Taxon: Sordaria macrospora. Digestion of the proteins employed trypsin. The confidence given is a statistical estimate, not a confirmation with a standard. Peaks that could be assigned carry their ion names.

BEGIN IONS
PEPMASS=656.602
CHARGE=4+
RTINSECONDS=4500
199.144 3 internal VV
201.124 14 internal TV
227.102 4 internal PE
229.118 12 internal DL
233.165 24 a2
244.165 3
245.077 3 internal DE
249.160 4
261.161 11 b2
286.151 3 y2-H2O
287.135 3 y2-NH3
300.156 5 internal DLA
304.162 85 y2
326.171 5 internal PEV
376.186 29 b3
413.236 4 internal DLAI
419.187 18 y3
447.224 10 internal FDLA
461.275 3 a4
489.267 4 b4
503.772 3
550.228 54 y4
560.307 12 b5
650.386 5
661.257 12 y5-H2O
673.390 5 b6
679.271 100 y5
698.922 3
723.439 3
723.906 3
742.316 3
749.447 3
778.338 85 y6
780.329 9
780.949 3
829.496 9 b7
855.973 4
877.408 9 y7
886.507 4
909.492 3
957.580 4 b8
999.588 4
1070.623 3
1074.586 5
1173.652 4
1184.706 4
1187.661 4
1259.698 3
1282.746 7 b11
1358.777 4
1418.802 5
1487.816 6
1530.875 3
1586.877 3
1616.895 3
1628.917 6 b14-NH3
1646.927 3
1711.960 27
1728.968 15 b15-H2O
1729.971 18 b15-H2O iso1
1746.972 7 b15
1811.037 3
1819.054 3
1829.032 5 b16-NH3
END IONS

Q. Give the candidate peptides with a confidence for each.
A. IFDLAIRKPEVLYSTVVEMDER (almost certain)

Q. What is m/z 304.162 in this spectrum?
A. The ion y2 gives the peak at m/z 304.162; it corresponds to the last 2 residues (ER), charge 1+.

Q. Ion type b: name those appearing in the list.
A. b2, b3, b4, b5, b6, b7, b8, b11 and b15.